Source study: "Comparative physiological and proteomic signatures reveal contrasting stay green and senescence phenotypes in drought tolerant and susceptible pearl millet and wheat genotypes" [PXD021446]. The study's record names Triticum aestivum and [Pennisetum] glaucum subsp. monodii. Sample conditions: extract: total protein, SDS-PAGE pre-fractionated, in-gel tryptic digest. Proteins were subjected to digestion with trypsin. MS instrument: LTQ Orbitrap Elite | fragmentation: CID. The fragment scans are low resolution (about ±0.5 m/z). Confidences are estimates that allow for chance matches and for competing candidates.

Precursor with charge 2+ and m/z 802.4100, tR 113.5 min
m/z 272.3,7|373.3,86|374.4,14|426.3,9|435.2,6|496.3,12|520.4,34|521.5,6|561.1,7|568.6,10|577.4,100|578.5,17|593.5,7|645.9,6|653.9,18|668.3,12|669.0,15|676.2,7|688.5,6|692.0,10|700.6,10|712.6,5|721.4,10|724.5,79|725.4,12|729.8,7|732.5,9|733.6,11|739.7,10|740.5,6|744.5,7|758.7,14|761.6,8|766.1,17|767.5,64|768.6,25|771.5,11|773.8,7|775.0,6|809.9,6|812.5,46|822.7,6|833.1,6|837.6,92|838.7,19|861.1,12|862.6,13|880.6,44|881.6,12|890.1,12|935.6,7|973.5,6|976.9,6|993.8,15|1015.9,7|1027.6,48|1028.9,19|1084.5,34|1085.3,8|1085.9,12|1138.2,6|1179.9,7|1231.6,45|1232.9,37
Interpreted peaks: 373.3 = y3 +PTR, 520.4 = y4 +F, 577.4 = y5 +G, 724.5 = y6 +F, 837.6 = y7 +L, 496.3 = b5, 668.3 = b7 +DG, 767.5 = b8 +V, 880.6 = b9 +L, 1027.6 = b10 +F, 1084.5 = b11 +G, 1231.6 = b12 +F, 645.9 = y12-H2O++, 374.4 = y3 13C, 521.5 = y4 13C, 578.5 = y5 13C, 725.4 = y6 13C, 768.6 = b8 13C, 838.7 = y7 13C, 881.6 = b9 13C
Best match: [Gln->pyro-Glu]-QLAEADGVLFGFPTR [0.99]
Modified residues: cyclisation to pyroglutamate on the N-terminus | Chemical formula: C74H110N18O22 | Monoisotopic mass: 1602.8042 Da | Mass error: +0.8 ppm | Matched intensity: 62% | Neutral mass: 1602.805 Da | Residues whose order the peaks leave open: Q1-A5, D6-G7, P13-R15